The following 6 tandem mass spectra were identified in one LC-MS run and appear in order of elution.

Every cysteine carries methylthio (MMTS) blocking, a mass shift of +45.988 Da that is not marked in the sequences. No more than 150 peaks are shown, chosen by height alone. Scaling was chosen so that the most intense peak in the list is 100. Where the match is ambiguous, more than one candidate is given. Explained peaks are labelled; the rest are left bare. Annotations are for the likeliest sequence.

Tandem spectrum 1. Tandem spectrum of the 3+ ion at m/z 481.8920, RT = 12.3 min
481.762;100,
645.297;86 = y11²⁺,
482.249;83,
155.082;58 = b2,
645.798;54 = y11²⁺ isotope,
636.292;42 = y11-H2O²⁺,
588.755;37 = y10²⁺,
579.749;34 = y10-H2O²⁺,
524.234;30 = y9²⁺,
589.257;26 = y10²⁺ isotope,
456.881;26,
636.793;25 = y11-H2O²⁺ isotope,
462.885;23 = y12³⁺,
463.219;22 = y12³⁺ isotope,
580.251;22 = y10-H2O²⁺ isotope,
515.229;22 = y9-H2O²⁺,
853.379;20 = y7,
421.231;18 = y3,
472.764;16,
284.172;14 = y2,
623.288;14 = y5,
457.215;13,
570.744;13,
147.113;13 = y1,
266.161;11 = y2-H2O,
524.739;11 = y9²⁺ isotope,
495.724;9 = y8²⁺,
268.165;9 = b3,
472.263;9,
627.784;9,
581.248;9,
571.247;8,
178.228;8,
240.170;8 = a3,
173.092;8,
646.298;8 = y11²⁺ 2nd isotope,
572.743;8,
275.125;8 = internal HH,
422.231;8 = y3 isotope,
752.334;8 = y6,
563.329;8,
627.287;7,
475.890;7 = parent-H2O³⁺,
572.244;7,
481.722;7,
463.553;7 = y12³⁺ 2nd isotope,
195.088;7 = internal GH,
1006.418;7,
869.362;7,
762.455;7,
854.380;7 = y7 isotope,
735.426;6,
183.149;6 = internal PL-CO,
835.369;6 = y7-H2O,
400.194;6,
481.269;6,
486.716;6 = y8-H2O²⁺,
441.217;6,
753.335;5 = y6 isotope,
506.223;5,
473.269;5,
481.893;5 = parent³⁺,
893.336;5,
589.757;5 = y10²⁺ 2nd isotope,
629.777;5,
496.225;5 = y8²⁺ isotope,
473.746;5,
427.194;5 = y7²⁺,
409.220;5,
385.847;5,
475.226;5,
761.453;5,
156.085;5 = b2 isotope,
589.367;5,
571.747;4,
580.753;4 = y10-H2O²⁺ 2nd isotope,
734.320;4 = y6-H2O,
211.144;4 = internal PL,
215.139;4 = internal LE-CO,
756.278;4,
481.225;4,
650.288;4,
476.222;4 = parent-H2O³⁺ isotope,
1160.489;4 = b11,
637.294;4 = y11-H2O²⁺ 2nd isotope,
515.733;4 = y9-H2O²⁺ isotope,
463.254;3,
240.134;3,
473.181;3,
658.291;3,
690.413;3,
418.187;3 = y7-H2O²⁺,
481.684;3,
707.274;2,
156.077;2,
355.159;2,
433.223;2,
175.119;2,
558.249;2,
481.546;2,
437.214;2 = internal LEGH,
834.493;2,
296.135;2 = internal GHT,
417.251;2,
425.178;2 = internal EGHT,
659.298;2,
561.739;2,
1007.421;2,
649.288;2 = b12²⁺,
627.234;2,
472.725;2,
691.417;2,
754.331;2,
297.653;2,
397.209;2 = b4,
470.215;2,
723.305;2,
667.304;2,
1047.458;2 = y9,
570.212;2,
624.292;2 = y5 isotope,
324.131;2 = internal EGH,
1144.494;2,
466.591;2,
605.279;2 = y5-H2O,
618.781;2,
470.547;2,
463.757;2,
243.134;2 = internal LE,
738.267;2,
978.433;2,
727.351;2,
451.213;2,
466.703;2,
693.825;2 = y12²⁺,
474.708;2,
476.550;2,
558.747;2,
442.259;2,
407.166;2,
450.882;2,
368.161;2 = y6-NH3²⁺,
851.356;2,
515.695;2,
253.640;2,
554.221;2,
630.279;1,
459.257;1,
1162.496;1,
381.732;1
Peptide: GPLEGHTESDHHK
Certainty: 0.99
PTMs: none; Molecular formula: C60H90N20O22; Precursor error: +0.2 ppm; Intensity explained: 59%; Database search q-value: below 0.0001

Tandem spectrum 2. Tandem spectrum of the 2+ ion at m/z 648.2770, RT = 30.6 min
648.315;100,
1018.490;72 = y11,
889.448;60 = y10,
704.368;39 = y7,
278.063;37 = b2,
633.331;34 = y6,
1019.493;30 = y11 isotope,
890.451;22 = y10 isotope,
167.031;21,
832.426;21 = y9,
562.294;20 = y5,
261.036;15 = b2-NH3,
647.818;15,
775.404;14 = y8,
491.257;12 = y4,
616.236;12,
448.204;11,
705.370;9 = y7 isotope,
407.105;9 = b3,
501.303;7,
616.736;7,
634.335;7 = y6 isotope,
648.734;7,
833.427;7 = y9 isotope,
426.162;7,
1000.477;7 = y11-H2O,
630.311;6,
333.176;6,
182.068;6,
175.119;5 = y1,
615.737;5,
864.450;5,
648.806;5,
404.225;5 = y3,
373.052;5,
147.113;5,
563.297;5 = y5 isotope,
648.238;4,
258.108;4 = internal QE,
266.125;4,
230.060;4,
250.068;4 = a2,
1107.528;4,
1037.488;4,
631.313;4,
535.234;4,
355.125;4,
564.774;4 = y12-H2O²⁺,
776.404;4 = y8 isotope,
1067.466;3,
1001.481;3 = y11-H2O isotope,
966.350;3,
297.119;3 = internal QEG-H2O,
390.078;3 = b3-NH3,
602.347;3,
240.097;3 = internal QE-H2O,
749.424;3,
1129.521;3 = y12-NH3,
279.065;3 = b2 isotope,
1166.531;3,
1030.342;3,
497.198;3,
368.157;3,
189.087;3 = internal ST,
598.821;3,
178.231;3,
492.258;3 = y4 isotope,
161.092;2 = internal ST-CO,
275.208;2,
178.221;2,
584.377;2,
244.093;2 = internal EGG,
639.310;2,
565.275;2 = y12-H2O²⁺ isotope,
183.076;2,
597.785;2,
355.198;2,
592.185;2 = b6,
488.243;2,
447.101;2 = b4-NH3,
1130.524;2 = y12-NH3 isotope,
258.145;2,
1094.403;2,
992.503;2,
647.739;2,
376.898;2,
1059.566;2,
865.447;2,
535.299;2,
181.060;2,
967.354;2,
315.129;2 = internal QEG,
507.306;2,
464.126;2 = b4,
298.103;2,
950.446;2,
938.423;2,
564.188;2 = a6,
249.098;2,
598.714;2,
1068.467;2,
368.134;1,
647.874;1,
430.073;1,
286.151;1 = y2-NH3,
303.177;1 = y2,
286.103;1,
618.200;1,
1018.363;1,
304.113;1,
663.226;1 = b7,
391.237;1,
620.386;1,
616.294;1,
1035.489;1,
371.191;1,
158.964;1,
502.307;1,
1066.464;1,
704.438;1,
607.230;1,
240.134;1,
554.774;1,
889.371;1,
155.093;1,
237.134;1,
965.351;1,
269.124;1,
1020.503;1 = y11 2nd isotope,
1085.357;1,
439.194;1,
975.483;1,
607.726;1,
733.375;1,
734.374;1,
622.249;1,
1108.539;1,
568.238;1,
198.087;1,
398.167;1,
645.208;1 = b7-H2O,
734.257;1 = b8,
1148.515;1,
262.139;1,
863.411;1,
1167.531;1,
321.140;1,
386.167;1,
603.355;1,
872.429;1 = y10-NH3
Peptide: CQEGGAAAASTQR
Certainty: 0.99
PTMs: only the fixed ones; Molecular formula: C48H82N18O20S2; Precursor error: +0.0 ppm; Intensity explained: 57%; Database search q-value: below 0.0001

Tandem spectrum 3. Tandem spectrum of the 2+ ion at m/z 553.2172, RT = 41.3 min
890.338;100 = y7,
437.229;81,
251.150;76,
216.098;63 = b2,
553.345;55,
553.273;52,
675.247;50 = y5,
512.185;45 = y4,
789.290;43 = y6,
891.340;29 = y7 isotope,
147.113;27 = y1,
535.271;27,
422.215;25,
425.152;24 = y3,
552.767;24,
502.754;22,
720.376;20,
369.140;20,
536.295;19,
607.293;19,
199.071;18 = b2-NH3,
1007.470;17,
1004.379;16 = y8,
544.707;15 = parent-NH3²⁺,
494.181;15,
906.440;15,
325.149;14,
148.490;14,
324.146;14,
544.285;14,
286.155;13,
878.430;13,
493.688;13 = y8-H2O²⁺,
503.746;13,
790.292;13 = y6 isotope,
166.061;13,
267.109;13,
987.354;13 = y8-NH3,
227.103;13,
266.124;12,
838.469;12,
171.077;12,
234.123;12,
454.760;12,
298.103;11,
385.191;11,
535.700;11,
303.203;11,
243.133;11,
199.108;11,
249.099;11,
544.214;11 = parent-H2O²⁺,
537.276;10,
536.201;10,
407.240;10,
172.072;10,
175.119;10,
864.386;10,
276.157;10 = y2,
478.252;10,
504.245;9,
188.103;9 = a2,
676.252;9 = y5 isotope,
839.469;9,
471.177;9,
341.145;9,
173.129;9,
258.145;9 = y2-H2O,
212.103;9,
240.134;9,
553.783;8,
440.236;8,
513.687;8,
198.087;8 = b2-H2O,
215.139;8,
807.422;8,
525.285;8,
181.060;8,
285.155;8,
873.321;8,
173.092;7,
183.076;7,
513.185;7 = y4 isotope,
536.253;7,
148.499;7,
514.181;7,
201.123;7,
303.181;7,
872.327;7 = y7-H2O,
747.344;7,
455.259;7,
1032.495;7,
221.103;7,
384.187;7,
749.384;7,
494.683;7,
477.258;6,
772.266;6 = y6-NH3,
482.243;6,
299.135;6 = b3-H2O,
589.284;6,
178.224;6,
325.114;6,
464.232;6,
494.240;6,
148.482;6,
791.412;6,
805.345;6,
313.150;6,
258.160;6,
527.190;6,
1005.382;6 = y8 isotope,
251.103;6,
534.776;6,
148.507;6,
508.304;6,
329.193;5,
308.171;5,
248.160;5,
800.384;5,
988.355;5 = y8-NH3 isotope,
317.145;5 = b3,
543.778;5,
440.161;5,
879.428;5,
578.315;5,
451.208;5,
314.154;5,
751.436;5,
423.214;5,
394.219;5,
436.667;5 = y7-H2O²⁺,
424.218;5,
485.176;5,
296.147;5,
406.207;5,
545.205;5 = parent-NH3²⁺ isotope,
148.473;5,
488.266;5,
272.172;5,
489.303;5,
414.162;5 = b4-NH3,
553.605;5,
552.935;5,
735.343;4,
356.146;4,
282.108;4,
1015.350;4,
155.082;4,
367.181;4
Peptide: TNTNYSCEK
Certainty: 0.99
PTMs: only the fixed ones; Molecular formula: C43H68N12O18S2; Precursor error: -1.6 ppm; Intensity explained: 31%; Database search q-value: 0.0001

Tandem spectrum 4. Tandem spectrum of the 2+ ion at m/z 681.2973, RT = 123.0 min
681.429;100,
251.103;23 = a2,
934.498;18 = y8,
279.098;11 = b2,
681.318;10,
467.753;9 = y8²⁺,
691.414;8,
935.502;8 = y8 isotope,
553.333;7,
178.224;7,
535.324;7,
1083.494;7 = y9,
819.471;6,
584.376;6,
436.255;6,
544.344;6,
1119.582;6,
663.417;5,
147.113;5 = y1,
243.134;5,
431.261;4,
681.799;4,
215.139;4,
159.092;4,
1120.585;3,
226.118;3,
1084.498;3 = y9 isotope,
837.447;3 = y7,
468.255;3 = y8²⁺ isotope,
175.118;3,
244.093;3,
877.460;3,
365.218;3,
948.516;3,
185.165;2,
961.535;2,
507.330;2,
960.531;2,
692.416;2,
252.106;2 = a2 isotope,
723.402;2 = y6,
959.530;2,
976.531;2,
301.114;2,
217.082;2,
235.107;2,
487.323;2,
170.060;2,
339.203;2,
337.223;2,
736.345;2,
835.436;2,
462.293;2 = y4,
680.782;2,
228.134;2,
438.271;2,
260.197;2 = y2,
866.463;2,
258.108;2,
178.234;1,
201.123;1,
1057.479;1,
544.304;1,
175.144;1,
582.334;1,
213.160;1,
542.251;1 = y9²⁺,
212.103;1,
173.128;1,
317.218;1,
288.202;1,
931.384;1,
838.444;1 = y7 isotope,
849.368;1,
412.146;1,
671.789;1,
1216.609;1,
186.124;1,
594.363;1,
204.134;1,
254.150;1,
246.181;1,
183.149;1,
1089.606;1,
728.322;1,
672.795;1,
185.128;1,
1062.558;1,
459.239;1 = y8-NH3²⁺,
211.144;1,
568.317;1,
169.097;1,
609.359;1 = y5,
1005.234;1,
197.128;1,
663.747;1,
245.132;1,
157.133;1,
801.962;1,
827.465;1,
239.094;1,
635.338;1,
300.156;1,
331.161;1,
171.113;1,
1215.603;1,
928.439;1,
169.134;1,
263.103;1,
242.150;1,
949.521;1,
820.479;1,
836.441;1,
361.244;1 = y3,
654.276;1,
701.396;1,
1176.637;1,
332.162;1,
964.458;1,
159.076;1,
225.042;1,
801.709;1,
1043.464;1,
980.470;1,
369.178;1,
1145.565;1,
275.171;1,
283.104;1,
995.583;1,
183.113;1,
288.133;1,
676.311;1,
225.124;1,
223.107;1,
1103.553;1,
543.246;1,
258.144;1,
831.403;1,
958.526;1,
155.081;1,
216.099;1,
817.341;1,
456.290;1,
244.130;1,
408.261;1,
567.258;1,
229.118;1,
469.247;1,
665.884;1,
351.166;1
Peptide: DYCPNNFTTLK
Certainty: 0.99
PTMs: only the fixed ones; Molecular formula: C59H88N14O19S2; Precursor error: +0.7 ppm; Intensity explained: 24%; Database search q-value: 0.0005

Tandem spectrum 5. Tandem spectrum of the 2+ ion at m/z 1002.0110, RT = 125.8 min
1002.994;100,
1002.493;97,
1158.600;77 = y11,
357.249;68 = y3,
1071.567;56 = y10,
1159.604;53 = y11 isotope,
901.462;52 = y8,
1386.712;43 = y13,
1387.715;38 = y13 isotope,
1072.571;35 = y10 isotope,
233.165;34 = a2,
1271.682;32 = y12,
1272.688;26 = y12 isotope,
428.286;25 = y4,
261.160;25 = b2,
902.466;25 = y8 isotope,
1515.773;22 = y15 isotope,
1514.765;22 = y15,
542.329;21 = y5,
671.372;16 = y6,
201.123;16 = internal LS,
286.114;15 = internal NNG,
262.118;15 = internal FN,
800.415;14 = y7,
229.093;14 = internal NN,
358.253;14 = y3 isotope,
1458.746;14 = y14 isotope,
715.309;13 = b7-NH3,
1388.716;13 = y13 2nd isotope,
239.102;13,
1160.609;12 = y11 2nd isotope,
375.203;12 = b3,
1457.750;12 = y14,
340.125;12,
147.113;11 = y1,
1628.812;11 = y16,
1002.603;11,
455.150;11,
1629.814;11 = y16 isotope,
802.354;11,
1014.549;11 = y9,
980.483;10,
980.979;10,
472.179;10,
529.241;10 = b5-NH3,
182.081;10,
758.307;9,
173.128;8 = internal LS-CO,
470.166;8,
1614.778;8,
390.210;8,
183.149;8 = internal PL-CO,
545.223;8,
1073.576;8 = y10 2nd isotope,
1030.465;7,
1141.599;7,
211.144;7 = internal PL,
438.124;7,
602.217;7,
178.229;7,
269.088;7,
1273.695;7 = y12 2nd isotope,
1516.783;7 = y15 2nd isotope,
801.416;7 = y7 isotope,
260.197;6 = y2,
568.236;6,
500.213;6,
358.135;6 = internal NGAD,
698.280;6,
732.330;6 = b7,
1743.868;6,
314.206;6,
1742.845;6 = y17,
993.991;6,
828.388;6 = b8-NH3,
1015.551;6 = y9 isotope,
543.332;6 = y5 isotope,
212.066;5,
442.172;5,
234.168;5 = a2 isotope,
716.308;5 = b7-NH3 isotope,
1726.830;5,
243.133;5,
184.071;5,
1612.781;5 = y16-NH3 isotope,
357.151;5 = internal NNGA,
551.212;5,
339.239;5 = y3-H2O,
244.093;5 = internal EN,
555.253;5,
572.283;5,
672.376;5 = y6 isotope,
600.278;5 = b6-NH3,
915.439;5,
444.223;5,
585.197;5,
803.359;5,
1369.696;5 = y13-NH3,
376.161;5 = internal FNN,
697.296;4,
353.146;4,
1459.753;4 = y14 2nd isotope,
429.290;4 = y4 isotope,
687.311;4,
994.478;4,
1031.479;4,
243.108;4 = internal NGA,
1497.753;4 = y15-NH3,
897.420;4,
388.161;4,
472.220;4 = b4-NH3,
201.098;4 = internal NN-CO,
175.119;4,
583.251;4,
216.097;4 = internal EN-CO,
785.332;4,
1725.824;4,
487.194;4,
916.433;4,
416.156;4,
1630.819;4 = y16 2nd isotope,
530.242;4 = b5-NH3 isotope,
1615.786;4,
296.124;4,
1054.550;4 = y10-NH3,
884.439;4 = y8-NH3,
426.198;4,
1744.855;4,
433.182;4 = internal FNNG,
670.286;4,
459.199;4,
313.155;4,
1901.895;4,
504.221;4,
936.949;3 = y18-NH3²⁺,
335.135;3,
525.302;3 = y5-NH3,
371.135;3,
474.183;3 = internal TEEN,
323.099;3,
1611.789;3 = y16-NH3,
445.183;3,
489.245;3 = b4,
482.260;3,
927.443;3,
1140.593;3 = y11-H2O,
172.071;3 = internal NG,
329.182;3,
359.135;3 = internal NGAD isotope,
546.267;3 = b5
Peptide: IFNNGADLSGITEENAPLK
Certainty: 0.99
PTMs: none; Molecular formula: C87H139N23O31; Precursor error: +3.3 ppm; Intensity explained: 65%; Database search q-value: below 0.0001

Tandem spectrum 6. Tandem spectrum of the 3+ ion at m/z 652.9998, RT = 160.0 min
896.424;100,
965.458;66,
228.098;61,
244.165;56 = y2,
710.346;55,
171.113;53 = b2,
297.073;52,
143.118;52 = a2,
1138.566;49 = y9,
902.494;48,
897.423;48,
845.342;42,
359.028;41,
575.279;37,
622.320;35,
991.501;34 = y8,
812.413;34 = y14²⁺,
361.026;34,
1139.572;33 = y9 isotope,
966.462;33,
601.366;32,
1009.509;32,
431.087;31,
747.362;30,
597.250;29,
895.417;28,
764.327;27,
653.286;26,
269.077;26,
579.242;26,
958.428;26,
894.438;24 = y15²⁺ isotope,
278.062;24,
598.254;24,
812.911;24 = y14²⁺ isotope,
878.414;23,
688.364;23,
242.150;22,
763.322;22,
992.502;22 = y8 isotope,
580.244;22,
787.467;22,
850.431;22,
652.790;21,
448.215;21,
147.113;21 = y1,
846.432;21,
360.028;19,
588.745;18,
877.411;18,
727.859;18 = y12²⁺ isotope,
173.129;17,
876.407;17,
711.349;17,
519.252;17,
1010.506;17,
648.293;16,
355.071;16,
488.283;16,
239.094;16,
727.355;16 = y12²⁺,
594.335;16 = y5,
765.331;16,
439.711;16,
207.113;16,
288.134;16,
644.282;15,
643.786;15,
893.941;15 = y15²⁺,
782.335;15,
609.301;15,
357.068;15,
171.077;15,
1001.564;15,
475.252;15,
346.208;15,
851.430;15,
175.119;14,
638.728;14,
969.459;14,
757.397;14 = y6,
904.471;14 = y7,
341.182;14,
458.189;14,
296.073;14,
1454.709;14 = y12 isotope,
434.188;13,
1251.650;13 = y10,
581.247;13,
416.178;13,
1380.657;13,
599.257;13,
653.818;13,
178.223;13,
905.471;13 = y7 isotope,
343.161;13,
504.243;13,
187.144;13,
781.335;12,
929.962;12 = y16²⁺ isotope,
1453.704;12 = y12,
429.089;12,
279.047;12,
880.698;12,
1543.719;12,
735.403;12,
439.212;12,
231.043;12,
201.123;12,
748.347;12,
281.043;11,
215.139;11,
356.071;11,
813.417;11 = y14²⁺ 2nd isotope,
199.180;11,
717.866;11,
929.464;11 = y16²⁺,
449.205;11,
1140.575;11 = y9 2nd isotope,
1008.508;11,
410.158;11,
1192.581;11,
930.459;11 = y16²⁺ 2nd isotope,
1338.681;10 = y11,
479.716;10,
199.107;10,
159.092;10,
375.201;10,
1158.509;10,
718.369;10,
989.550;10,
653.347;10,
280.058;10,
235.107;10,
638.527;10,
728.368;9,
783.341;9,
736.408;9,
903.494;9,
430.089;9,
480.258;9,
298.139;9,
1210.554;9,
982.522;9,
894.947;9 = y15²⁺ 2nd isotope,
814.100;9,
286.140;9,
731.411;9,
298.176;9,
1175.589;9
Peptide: VAYGIDSLFSFYHNVPK
Certainty: 0.99
PTMs: none; Molecular formula: C94H133N21O25; Precursor error: -0.3 ppm; Intensity explained: 21%; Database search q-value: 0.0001

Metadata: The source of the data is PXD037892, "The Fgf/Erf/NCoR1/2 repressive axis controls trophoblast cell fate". Biological source: Mus musculus. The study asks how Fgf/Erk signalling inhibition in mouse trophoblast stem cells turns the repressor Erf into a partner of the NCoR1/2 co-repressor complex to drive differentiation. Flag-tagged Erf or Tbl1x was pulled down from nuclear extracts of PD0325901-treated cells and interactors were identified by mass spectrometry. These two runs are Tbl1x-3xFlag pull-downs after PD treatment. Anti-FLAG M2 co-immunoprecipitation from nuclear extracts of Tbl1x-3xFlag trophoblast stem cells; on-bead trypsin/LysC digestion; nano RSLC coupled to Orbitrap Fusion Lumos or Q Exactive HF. Experimental condition: strain: TSGFP trophoblast stem cell line; material: trophoblast stem cells; genotype: Tbl1x-3xFlag overexpression; treatment: PD0325901; dose: 3 µM; extract: anti-FLAG co-immunoprecipitation of nuclear extract, on-bead digest; method: Orbitrap Fusion Lumos. Protease for the digest: trypsin. Ions fragmented via HCD.